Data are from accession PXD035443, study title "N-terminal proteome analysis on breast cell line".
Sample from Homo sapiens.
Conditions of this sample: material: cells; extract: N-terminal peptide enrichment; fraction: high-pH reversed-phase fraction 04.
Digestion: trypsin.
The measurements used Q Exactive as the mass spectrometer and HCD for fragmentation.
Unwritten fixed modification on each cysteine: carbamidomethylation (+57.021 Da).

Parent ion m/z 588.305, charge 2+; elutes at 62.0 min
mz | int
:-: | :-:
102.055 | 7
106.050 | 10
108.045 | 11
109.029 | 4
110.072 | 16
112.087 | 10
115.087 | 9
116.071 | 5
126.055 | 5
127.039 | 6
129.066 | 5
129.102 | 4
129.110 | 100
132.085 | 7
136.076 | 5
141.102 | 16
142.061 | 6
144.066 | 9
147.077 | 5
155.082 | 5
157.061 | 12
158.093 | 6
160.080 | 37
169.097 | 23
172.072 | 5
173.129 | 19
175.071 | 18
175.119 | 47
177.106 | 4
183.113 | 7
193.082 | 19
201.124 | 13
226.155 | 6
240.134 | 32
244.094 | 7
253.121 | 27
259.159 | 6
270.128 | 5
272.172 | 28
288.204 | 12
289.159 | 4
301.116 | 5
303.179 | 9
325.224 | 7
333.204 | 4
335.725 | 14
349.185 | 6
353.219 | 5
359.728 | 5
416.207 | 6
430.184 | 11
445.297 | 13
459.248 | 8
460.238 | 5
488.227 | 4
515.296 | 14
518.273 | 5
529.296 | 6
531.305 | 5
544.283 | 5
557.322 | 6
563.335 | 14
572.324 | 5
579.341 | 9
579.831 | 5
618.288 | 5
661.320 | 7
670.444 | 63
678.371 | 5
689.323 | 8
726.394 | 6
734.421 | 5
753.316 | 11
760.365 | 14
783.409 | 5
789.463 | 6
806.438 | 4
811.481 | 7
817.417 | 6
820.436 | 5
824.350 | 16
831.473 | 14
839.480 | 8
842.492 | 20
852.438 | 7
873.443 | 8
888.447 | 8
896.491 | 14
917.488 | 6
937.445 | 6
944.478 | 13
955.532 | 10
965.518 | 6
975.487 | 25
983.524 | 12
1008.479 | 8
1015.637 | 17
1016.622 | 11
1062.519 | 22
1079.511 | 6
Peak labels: 106.050 y1 +S; 193.082 y2 +S; 661.320 y8; 817.417 y9 +R; 888.447 y10 +A; 975.487 y11 +S; 1062.519 y12 +S; 201.124 b2 +LS; 515.296 b5 +SAR; 726.394 b8 +PGG; 839.480 b9 +L; 896.491 b10 +G; 983.524 b11 +S; 175.071 y2-H2O; 183.113 b2-H2O; 965.518 b11-H2O; 173.129 a2; 811.481 a9; 955.532 a11; 112.087 Imm-R-NH3
Candidate: LSSARPGGLGSSS
Probability correct: 0.99
Other candidates: nothing close
Mods: none
Calculated monoisotopic mass: 1174.5942 Da
Explained intensity: 21%
Bond coverage: 10 of 12
Protein's organism: Homo sapiens
Precursor neutral mass: 1174.595 Da
Specificity: one end was not made by the enzyme
Order not shown by the fragments: P6-G8